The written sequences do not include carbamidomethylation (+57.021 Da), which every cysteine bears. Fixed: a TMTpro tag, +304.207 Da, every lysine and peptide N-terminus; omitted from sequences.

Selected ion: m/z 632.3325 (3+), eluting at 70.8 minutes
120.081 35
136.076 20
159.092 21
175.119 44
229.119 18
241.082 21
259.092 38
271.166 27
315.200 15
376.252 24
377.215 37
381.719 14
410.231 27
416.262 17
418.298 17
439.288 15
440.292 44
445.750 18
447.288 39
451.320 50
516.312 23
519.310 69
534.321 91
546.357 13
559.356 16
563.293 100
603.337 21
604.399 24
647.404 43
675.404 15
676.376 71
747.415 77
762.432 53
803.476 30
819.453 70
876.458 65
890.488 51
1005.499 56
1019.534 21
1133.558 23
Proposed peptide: AASLDGAEEALWTTR, near certain, 99%
Error: -0.0 ppm; Matched intensity: 67%; Cleavages seen: 13 of 14; Protein match: Long-chain-fatty-acid--CoA ligase ACSBG1 (Acsbg1, Q99PU5); Organism: Mus musculus; Neutral mass: 1893.976 Da; Residues the ladder does not order: none
Assigned peaks:
159.092: imm(W)
175.119: y1
229.119: internal LD
241.082: internal EE-H2O
259.092: internal EE
376.252: b1
377.215: y3
447.288: b2
516.312: b3-H2O
534.321: b3
563.293: y4
647.404: b4
676.376: y5
747.415: y6
762.432: b5
819.453: b6
876.458: y7
890.488: b7
1005.499: y8
1019.534: b8
1133.558: y10

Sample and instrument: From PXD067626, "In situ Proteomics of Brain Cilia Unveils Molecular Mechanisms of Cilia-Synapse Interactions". Species sampled: Mus musculus. Proximity biotinylation with an Arl13b-TurboID knock-in mouse was used to map the proteome of primary cilia in brain and compare it with kidney cilia. Streptavidin-enriched biotinylated proteins from TurboID and control tissues were quantified by multiplexed TMTpro proteomics after high-pH fractionation. Sample conditions: extract: streptavidin-enriched biotinylated proteins; fraction: fraction 4. The enzyme used for digestion was trypsin. Acquired with HCD fragmentation.